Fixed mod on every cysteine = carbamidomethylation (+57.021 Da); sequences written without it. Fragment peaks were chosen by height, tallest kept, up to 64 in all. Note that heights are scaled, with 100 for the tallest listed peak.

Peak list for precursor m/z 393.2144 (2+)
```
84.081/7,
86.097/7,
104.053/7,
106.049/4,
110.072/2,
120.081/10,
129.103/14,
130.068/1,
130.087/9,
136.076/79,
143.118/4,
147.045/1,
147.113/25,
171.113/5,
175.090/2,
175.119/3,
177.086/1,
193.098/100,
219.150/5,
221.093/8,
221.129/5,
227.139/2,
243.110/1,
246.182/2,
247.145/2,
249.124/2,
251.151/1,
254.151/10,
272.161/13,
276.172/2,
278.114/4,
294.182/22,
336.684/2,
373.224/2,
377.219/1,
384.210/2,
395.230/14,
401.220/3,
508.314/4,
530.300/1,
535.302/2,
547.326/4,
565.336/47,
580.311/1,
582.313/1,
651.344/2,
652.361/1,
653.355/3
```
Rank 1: GYGLTFK
Estimated confidence: high
Also possible: none
Calculated monoisotopic mass: 784.4119 Da | Precursor error: +2.9 ppm | Bonds covered: 5 of 6 | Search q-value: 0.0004 | Protein's organism: Bombyx mori | Observed mass: 784.414 Da | Residues whose order the peaks leave open: G1-Y2
Fragment annotation:
mz,ion
147.113,y1
294.182,y2
395.230,y3
508.314,y4
565.336,y5
221.093,b2
278.114,b3
129.103,y1-H2O
130.087,y1-NH3
276.172,y2-H2O
377.219,y3-H2O
547.326,y5-H2O
193.098,a2
384.210,precursor-H2O^2+
143.118,int. GL-CO
171.113,int. GL
221.129,int. TF-CO
249.124,int. TF
254.151,int. GLT-H2O
272.161,int. GLT
84.081,immonium K-NH3
86.097,immonium L/I
120.081,immonium F
136.076,immonium Y

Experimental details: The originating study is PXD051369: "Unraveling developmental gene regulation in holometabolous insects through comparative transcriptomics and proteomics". Material from Bombyx mori was analysed. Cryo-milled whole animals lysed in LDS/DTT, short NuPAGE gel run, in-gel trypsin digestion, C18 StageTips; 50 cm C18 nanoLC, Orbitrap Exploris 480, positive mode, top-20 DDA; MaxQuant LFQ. The sample: material: whole animal; time: pupa, day 3 post-pupation; stage: pupa. The peptides result from digestion with trypsin. Tandem mass spectra were obtained on Orbitrap Exploris 480 by means of HCD fragmentation.